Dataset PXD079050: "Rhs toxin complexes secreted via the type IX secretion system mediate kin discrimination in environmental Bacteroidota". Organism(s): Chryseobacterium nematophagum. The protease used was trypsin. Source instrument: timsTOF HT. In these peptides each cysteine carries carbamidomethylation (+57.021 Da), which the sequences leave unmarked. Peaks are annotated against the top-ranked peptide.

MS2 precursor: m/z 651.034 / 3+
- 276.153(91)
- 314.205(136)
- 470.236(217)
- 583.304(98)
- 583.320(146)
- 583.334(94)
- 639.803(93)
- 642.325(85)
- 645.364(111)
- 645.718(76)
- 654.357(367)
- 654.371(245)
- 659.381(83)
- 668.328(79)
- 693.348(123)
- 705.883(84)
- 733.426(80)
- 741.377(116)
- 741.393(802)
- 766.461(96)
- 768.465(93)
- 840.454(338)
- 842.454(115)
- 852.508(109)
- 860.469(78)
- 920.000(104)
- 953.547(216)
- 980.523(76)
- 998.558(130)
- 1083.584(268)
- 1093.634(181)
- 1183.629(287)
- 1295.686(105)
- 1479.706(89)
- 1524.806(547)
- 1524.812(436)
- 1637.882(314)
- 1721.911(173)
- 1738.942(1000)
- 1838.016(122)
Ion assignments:
y2+ 276.153
y4+ 470.236
y5+ 583.320
y6+ 654.357
y7+ 741.393
y8+ 840.454
y9+ 953.547
y11+ 1183.629
y14++ 705.883
y15+ 1524.806
y16+ 1637.882
y17+ 1738.942
y18+ 1838.016
b3+ 314.205
b8+ 768.465
b10+ 998.558
y17-NH3+ 1721.911
b10-H2O+ 980.523
b11-H2O+ 1093.634
precursor-NH3+++ 645.364
Candidate peptides:
- IVTLNGGITEIVSALGHEK | 99%
PTMs: none; Molecular formula: C86H147N23O28; Calculated mass: 1950.0786 Da; Explained intensity: 68%; Bond coverage: 13 of 18; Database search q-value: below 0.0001; Neutral mass: 1950.080 Da; Residues whose order the peaks leave open: G6-I8, T9-E10, G16-H17, E18-K19